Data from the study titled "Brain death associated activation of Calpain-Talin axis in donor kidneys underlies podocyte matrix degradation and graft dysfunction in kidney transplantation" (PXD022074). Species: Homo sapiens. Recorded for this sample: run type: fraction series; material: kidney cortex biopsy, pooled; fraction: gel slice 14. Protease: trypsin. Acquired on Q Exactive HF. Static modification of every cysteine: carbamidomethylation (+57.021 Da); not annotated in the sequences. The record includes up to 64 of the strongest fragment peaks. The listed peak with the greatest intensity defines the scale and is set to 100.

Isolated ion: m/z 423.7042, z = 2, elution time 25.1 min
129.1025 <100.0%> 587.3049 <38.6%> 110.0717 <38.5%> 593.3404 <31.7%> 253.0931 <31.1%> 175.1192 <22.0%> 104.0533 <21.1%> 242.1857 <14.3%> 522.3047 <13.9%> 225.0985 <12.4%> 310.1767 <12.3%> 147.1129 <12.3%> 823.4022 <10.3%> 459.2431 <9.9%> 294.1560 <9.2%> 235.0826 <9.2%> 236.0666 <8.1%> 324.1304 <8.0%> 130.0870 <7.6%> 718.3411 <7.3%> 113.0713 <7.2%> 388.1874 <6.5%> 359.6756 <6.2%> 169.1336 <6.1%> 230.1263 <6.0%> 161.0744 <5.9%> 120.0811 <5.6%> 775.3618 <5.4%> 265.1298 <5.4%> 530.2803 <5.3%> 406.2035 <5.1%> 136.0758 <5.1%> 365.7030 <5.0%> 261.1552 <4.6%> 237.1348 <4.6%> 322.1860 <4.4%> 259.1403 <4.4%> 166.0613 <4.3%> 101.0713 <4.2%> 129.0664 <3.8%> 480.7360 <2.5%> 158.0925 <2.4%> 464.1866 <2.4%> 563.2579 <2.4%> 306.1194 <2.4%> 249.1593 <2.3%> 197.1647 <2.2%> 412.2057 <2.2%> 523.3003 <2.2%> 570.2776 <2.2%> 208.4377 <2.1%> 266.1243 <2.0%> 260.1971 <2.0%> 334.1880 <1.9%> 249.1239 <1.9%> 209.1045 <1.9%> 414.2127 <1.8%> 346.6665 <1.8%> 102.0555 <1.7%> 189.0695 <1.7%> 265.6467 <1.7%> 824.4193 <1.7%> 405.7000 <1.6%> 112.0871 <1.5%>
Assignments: y1 +R (175.1192); y2 +F (322.1860); y3 +H (459.2431); y4 +A (530.2803); y4++ (265.6467); y5 +G (587.3049); y5++ (294.1560); y6 +M (718.3411); y6++ (359.6756); y7 +G (775.3618); y7++ (388.1874); b2 +AG (129.0664); y1-NH3 (158.0925); y5-NH3 (570.2776); a2 (101.0713); GAH internal (266.1243); Imm-M (104.0533); Imm-H (110.0717); Imm-R-NH3 (112.0871); Imm-F (120.0811)
Candidate: AGMGAHFR
P(correct): 99%
Modifications: none
Elemental formula: C36H55N13O9S
Matched intensity: 35%
Bonds covered: 7 of 7
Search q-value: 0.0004
Protein: rRNA methyltransferase 3, mitochondrial (MRM3, Q9HC36)
Position in protein: 255-262
Species: Homo sapiens